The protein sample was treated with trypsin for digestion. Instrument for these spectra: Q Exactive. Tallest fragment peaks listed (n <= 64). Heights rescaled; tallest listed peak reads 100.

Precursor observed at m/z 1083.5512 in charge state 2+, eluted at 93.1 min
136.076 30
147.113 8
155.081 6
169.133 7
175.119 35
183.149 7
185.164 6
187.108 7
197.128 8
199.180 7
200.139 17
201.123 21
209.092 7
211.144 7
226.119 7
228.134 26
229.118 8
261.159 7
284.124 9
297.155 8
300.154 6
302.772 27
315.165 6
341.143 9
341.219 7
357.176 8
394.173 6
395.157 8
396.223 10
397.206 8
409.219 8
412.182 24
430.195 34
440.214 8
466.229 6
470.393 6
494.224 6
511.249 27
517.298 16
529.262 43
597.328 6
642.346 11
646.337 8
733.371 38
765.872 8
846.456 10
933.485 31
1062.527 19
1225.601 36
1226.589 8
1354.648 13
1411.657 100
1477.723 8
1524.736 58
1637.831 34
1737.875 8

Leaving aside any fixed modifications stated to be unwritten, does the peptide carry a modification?
No reportable modification.

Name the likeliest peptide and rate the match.
DSVGAVILGEYESISEGDVVK
Confidence: 0.99
Close rivals: none

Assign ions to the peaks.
[(1411.657, "y13"), (1524.736, "y14"), (529.262, "b6"), (733.371, "y7"), (1225.601, "y11"), (1637.831, "y15"), (430.195, "b5"), (933.485, "y9"), (136.076, "Imm-Y"), (511.249, "b6-H2O"), (228.134, "int(VGA)"), (412.182, "b5-H2O"), (201.123, "int(SI)"), (1062.527, "y10"), (517.298, "y5"), (1354.648, "y12"), (642.346, "b7"), (846.456, "y8"), (284.124, "b3-H2O"), (341.143, "b4-H2O"), (147.113, "y1"), (646.337, "y6"), (187.108, "int(SV)"), (341.219, "int(GAVI)"), (300.154, "int(LGE)"), (315.165, "int(SVGA)")]

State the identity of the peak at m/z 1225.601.
The m/z 1225.601 peak is y11, meaning the last 11 residues (YESISEGDVVK), charge 1+.

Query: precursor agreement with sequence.
The theoretical value, m/z 1083.5443, yields a relative error of +6.4 ppm.